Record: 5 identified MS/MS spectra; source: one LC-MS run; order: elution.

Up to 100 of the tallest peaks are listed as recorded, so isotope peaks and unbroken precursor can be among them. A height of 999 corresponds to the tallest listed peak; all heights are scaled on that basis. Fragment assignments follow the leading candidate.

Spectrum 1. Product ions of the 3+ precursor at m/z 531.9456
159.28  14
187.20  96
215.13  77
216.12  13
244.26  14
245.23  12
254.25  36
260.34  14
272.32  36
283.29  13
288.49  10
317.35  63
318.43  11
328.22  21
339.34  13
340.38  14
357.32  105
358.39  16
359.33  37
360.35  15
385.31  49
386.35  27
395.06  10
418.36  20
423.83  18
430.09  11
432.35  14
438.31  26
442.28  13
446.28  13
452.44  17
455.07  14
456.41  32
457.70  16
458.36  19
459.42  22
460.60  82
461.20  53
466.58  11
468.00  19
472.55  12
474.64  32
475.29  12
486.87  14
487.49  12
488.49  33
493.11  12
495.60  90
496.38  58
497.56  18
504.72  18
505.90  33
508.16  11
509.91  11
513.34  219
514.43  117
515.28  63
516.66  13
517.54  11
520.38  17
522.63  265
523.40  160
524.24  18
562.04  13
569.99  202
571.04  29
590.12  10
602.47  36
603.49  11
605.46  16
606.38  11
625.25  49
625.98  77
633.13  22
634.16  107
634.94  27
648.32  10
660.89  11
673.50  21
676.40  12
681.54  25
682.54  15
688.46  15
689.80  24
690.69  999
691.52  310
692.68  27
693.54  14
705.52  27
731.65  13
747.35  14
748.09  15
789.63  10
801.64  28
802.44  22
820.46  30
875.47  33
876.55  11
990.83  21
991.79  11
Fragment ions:
m/z 187.20: a2
m/z 215.13: b2
m/z 328.22: b3
m/z 438.31: b4-H2O
m/z 456.41: b4
m/z 460.60: y13+++
m/z 569.99: y11++
m/z 634.16: y12++
m/z 690.69: y13++
Shortlist:
* TLLQPVHATGAENDK [fairly high]
Chemical formula: C68H112N20O24 | Monoisotopic mass: 1592.8158 Da | Cleavages seen: 3 of 14

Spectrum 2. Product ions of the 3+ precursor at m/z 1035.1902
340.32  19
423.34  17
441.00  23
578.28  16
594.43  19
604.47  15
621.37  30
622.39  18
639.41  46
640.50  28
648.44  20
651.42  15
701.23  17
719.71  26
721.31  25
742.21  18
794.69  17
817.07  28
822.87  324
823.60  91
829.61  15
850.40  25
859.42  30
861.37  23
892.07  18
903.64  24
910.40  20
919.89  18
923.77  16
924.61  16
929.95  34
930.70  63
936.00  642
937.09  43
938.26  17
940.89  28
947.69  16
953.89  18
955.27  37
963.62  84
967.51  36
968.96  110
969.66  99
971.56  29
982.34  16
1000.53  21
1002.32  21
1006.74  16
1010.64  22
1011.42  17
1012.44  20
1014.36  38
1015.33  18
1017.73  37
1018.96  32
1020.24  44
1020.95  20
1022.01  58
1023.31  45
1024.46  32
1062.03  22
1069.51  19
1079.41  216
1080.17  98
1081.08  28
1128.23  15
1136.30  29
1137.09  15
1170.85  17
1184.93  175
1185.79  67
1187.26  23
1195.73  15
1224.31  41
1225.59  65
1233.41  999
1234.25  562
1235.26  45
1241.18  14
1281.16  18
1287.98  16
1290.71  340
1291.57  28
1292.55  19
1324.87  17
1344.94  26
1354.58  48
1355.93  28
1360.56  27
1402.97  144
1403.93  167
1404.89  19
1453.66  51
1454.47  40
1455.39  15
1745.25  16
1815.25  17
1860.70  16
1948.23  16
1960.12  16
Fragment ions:
m/z 621.37: b6-H2O
m/z 639.41: b6
m/z 822.87: y23+++
m/z 963.62: y27-NH3+++ or y27-H2O+++
m/z 1079.41: y20++
m/z 1136.30: y21++
m/z 1184.93: y22++
m/z 1224.31: y23-H2O++
m/z 1233.41: y23++
m/z 1402.97: y26++
Shortlist:
* TPTPQNPPNPQSQQSTLYRPPSSLAPGSR [fairly high]
Chemical formula: C133H211N41O45 | Monoisotopic mass: 3102.5483 Da | Cleavages seen: 5 of 28

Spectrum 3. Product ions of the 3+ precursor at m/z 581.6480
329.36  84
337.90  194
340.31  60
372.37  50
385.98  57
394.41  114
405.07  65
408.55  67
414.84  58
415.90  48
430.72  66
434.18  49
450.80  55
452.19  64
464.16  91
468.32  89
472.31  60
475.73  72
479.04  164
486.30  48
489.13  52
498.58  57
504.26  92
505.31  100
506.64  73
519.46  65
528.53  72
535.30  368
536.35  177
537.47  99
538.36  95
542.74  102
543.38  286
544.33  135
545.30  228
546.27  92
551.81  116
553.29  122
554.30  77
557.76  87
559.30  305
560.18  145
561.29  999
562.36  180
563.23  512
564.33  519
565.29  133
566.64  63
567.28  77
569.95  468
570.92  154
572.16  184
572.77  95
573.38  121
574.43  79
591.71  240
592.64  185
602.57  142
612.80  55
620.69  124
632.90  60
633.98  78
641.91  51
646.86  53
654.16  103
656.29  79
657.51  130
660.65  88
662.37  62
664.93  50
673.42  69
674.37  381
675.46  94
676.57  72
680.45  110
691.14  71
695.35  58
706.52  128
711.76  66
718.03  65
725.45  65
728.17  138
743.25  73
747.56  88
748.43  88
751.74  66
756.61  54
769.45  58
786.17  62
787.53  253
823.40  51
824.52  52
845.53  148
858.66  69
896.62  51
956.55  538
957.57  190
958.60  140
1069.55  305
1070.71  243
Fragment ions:
m/z 337.90: y7++
m/z 394.41: y8++
m/z 479.04: b9++
m/z 486.30: y5-H2O
m/z 504.26: y5
m/z 535.30: b10++
m/z 557.76: y11++
m/z 561.29: y6
m/z 562.36: y6 isotope
m/z 674.37: y7
m/z 675.46: y7 isotope
m/z 728.17: b14++
m/z 747.56: b15-H2O++
m/z 787.53: y8
m/z 956.55: b9
m/z 957.57: b9 isotope
m/z 1069.55: b10
m/z 1070.71: b10 isotope
Shortlist:
* LGSLEEDLVLIGNTGGR [fairly high]
Chemical formula: C74H127N21O27 | Monoisotopic mass: 1741.9210 Da | Cleavages seen: 6 of 16

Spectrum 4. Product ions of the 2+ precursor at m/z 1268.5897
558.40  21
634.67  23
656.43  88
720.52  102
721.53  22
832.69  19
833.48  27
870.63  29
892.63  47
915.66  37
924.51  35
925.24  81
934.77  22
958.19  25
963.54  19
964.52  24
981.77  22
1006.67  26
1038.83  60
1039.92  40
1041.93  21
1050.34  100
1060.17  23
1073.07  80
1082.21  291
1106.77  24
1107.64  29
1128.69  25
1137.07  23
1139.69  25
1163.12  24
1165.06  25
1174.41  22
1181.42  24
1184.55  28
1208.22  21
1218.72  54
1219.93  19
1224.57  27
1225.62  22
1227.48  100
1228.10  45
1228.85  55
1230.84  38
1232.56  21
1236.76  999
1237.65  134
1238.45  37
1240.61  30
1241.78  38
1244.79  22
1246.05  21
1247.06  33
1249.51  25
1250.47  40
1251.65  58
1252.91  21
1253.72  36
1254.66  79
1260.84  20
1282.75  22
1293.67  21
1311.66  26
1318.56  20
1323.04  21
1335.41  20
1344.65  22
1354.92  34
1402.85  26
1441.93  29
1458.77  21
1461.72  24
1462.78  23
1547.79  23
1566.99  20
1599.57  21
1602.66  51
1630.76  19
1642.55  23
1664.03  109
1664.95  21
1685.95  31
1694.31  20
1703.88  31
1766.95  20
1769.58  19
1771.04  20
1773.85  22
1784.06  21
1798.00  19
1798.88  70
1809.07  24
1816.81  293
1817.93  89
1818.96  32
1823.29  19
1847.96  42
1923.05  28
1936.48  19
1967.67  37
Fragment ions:
m/z 558.40: b5
m/z 656.43: b12++
m/z 720.52: y6
m/z 721.53: y6 isotope
m/z 833.48: y7
m/z 934.77: y8
m/z 1082.21: y20++
m/z 1236.76: b11-H2O
m/z 1254.66: b11
m/z 1282.75: y12
m/z 1293.67: b12-H2O
m/z 1311.66: b12
m/z 1402.85: y13-NH3
m/z 1566.99: y14
m/z 1602.66: b15
m/z 1664.03: y15
m/z 1664.95: y15 isotope
m/z 1703.88: b16
m/z 1798.88: b17-H2O
m/z 1816.81: b17
m/z 1817.93: b17 isotope
m/z 1847.96: y17
Shortlist:
* (-17.03)-QFDSPMPSPFHGGSFTLPLDTM(+15.99)K [fairly high]
Chemical formula: C115H166N26O35S2 | Monoisotopic mass: 2535.1450 Da | Cleavages seen: 10 of 22

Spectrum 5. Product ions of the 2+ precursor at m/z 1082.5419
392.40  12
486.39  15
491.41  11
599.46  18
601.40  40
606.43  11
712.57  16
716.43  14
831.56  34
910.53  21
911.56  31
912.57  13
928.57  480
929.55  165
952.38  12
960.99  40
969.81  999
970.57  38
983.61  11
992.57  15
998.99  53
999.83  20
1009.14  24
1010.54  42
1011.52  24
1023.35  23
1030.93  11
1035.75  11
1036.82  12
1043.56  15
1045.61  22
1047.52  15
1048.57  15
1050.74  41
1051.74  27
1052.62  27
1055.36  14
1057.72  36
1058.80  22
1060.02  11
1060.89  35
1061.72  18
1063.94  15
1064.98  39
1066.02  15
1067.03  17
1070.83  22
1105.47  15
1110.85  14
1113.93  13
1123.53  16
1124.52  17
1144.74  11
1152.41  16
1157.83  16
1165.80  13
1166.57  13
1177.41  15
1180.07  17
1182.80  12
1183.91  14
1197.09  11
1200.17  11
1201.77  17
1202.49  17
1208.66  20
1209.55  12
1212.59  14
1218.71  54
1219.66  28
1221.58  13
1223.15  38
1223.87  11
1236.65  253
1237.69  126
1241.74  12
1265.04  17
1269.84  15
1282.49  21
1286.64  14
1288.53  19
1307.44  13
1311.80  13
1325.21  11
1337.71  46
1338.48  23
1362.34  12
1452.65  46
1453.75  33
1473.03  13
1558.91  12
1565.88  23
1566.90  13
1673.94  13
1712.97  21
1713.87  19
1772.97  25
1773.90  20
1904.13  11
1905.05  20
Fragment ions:
m/z 831.56: y7
m/z 910.53: y8-H2O
m/z 911.56: y8-NH3
m/z 912.57: y8-NH3 isotope
m/z 928.57: y8
m/z 929.55: y8 isotope
m/z 969.81: y16++
m/z 1057.72: y9-H2O
m/z 1058.80: y9-H2O isotope
m/z 1208.66: a10
m/z 1218.71: b10-H2O
m/z 1236.65: b10
m/z 1237.69: b10 isotope
m/z 1337.71: y11
m/z 1452.65: y12
m/z 1453.75: y12 isotope
m/z 1565.88: y13
m/z 1566.90: y13 isotope
m/z 1712.97: y14
m/z 1713.87: y14 isotope
m/z 1772.97: b15
m/z 1773.90: b15 isotope
Shortlist:
* ILPQFLDDFFPPQDVMNK [high]
Chemical formula: C102H150N22O28S | Monoisotopic mass: 2163.0711 Da | Cleavages seen: 8 of 17

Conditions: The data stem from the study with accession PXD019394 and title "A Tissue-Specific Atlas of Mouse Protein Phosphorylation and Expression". The sample comes from Mus musculus. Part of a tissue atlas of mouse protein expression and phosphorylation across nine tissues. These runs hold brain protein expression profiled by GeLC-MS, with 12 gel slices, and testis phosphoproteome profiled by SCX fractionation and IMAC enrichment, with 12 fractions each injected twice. Recorded for this sample: run type: fraction series; material: brain; extract: whole proteome, in-gel tryptic digest; fraction: 2. Digestion: trypsin. Note that the data were acquired on LTQ Orbitrap with CID fragmentation. Low-resolution MS/MS; allow 0.5 m/z on fragment masses.